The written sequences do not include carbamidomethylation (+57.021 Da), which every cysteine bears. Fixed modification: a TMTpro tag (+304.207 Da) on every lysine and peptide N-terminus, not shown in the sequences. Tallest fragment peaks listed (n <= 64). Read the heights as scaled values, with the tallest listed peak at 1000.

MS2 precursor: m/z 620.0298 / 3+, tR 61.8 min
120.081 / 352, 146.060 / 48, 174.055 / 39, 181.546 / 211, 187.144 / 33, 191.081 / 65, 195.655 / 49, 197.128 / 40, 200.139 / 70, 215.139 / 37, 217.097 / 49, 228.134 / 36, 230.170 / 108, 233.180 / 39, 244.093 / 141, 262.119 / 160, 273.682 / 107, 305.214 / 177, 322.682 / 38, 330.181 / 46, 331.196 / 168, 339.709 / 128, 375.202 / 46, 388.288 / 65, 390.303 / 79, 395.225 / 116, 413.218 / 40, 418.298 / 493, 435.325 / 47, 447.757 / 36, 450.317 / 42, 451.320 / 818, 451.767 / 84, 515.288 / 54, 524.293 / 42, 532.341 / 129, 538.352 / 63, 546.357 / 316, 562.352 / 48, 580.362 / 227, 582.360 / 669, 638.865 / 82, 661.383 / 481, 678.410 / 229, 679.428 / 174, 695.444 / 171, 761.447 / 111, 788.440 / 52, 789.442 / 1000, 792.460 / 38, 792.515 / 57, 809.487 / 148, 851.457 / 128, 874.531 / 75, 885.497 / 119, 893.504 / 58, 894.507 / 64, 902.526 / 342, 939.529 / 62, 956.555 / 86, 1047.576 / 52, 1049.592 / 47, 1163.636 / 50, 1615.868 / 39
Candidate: LQDQIFNLMK
Confidence in the match: high, 99%
Theoretical neutral mass: 1857.0679 Da
Measured neutral mass: 1857.068 Da
Order taken from the database: none
Peaks accounted for:
120.081  immonium F
200.139  internal NL-CO
228.134  internal NL
244.093  internal QD
262.119  internal FN
305.214  whole tag
339.709  y3-NH3²⁺
375.202  internal IFN
390.303  a1
418.298  b1
451.320  y1
546.357  b2
582.360  y2
661.383  b3
695.444  y3
761.447  a4
789.442  b4
792.460  y4-NH3
809.487  y4
874.531  a5
885.497  b5-NH3
902.526  b5
939.529  y5-NH3
956.555  y5
1049.592  b6
1163.636  b7

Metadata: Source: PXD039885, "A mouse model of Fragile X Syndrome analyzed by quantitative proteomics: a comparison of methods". Sampled organism(s): Mus musculus. Recorded for this sample: material: cerebellum; tmt mix: wild type and Fmr1 knockout. Enzymatic digestion was performed using trypsin. Data were collected with HCD fragmentation on Orbitrap Eclipse.